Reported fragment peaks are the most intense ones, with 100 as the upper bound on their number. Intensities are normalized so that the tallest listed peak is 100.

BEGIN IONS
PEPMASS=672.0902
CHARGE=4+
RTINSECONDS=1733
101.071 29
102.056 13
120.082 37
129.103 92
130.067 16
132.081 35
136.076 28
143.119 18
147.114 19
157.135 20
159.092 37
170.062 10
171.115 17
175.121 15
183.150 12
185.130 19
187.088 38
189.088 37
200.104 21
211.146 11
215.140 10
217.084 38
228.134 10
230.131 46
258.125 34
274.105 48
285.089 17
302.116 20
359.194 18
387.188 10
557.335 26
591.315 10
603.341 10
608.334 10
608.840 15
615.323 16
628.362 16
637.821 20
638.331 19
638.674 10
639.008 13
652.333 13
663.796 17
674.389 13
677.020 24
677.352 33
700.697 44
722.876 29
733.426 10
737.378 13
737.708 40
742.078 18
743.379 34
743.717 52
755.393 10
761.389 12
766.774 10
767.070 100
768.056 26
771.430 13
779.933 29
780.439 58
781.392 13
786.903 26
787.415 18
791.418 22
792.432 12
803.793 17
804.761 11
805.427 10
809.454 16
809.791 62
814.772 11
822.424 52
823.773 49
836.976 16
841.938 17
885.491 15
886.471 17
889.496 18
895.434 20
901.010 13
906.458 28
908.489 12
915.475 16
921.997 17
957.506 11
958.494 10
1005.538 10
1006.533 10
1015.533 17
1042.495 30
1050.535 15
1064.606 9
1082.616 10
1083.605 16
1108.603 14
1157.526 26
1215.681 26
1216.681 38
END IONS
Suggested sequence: SEGLAQADAAKAQGLAAAEAERAAGMAR - 99%
Modifications: none; Monoisotopic mass: 2684.3300 Da; Matched intensity: 35%; Bond coverage: 14 of 27; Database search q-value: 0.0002; From protein: Flotillin, C-terminal domain protein (DEACI_0823, A0A8S0WWC2); Protein's organism: Acididesulfobacillus acetoxydans
Matched peaks:
* 175.121 = y1+ +R
* 637.821 = y13++
* 722.876 = y15++ +GL
* 786.903 = y16++ +Q
* 822.424 = y17++ +A
* 886.471 = y18++ +K
* 591.315 = y18+++
* 921.997 = y19++ +A
* 957.506 = y20++ +A
* 638.674 = y20+++
* 677.020 = y21+++ +D
* 1050.535 = y22++ +A
* 700.697 = y22+++
* 743.379 = y23+++ +Q
* 767.070 = y24+++ +A
* 804.761 = y25+++ +L
* 823.773 = y26+++ +G
* 217.084 = b2+ +SE
* 274.105 = b3+ +G
* 387.188 = b4+ +L
* 189.088 = a2+
* 359.194 = a4+
* 200.104 = internal AAG
* 101.071 = Imm-Q
* 102.056 = Imm-E
* 639.008 = y20+++ M+1
* 677.352 = y21+++ M+1
* 743.717 = y23+++ M+1

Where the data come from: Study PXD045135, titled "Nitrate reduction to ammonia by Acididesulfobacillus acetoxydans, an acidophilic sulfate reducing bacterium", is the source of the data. Derived from Acididesulfobacillus acetoxydans. Recorded for this sample: strain: DSM 29876; material: cells; medium: anoxic basal medium with glycerol and yeast extract; time: mid-exponential phase; treatment: nitrate as electron acceptor (20 mM nitrate). The protease used was trypsin. The fragmentation method was HCD, and the measurements were made on Orbitrap Exploris 480.